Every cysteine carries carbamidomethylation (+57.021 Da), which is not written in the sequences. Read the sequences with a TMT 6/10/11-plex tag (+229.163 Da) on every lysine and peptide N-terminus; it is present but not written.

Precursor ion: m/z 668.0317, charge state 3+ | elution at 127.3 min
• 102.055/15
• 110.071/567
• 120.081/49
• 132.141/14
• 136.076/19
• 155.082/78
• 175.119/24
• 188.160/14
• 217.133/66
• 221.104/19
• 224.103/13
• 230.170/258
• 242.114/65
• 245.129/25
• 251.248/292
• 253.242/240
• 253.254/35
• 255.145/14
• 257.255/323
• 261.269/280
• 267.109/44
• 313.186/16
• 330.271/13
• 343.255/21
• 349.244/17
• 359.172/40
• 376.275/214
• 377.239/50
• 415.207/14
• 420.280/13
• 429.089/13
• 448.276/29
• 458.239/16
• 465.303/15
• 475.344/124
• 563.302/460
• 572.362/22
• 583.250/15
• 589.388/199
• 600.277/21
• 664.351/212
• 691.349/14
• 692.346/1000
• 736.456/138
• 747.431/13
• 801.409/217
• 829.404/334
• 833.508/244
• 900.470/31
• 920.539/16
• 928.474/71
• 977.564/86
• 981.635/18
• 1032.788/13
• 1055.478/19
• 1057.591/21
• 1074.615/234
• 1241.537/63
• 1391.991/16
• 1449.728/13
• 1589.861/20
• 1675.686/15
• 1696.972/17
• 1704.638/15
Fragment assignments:
* 102.055 = Imm-E
* 110.071 = Imm-H
* 120.081 = Imm-F
* 155.082 = int. PG
* 217.133 = int. PF-CO
* 224.103 = int. PGS-H2O
* 230.170 = tag ion
* 242.114 = int. PGS
* 245.129 = int. PF
* 267.109 = int. EH
* 349.244 = a1
* 359.172 = int. PFN
* 376.275 = y1
* 377.239 = b1
* 415.207 = b5 2+
* 420.280 = a2
* 448.276 = b2
* 458.239 = int. PFNV
* 475.344 = y2
* 563.302 = b3
* 572.362 = y3-NH3
* 589.388 = y3
* 600.277 = int. PGSPFN
* 664.351 = a4
* 692.346 = b4
* 736.456 = y4
* 801.409 = a5
* 829.404 = b5
* 833.508 = y5
* 920.539 = y6
* 928.474 = b6
* 977.564 = y7
* 1057.591 = y8-NH3
* 1074.615 = y8
Putative peptide: FADEHVPGSPFNVK (secure, 99%)
Chemical formula: C87[13C]8H142N20[15N]2O25; Calculated monoisotopic mass: 2001.0726 Da; Mass error: +0.4 ppm; From protein: Calponin-homology (CH) domain-containing protein (MGAL_10B092334B, A0A8B6CEG0); Residues: 2231-2244; Protein's organism: Mytilus galloprovincialis; Measured neutral mass: 2001.073 Da

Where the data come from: Species: Mytilus galloprovincialis. Experimental condition: run type: fraction series; material: gills; mixed conditions: control, solvent control (acetone) and TDCPP 10 µg/L at 7 and 28 days; extract: high pH reversed-phase peptide fraction; fraction: fraction 5. Protease used: trypsin. For these measurements the instrument was LTQ Orbitrap Elite.